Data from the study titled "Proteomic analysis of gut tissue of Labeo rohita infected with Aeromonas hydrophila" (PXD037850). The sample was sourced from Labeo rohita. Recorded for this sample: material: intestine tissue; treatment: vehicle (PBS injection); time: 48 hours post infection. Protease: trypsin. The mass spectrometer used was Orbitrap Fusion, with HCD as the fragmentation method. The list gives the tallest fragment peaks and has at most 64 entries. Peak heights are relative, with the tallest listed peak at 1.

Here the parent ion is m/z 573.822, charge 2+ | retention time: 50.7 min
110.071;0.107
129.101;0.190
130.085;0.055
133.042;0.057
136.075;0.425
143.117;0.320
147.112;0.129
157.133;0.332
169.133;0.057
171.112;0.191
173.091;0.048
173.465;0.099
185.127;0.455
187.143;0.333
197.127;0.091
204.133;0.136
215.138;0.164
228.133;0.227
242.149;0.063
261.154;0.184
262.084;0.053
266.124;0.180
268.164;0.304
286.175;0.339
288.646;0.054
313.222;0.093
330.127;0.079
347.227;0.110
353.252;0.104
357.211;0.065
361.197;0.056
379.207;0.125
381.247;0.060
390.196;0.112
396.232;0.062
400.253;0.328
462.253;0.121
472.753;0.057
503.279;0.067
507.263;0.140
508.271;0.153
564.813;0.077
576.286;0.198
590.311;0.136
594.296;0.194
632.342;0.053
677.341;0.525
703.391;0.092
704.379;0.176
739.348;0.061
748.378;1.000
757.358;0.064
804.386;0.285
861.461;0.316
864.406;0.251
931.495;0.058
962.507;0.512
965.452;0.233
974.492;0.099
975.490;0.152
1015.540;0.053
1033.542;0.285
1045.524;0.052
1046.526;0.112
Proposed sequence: IATLASSLEGGK
Est. probability: 0.99
Modified residues: none
Molecular formula: C49H87N13O18
Monoisotopic mass: 1145.6292 Da
Explained intensity: 55%
Cleavages seen: 11 of 11
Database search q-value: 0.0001
Measured neutral mass: 1145.629 Da
Stretches of unproven order: none
Fragment annotation: 147.112 -> y(1), 204.133 -> y(2), 261.154 -> y(3), 390.196 -> y(4), 503.279 -> y(5), 590.311 -> y(6), 677.341 -> y(7), 748.378 -> y(8), 861.461 -> y(9), 962.507 -> y(10), 1033.542 -> y(11), 185.127 -> b(2), 286.175 -> b(3), 129.101 -> y(1)-H2O, 130.085 -> y(1)-NH3, 472.753 -> y(10)-H2O(2+), 1015.540 -> y(11)-H2O, 508.271 -> y(11)-H2O(2+), 268.164 -> b(3)-H2O, 381.247 -> b(4)-H2O, 157.133 -> a(2), 564.813 -> precursor-H2O(2+), 173.091 -> AT internal, 187.143 -> TL-CO internal, 197.127 -> TL-H2O internal, 215.138 -> TL internal, 357.211 -> ATLA internal
Looks chimeric with: HQIQSYTC(cam)EIDSLK (3+, m/z 574.61): 266.124 -> b(2), 347.227 -> y(3), 379.207 -> b(3), 462.253 -> y(4), 507.263 -> b(4), 594.296 -> b(5), 704.379 -> y(6), 757.358 -> b(6), 864.406 -> y(7), 965.452 -> y(8)